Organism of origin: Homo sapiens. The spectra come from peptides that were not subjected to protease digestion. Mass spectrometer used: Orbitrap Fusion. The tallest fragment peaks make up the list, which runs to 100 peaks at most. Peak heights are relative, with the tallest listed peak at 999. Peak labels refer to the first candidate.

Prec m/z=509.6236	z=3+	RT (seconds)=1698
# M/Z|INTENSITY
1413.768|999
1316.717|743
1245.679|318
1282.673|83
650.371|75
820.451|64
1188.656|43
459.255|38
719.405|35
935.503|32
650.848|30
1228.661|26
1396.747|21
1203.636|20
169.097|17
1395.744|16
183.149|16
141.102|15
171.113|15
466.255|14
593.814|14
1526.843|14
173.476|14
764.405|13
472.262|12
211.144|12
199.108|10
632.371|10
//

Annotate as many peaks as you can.
y(6) (650.37), y(9) (935.50), y(11) (1188.66), y(12) (1245.68), y(13) (1316.72), y(14) (1413.77), b(2) (211.14), y(9)-H2O++ (459.26), y(12)-NH3 (1228.66), y(14)-NH3 (1396.75), a(2) (183.15), p (1526.84), internal PA-CO (141.10), internal PA (169.10), internal TP-CO (171.11), internal TP (199.11)

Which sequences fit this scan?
{"LPAGPRPSTPGRAHL": "99%"}

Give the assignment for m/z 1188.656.
The peak at m/z 1188.656 is the ion y(11), which here means the last 11 residues (PRPSTPGRAHL), charge 1+.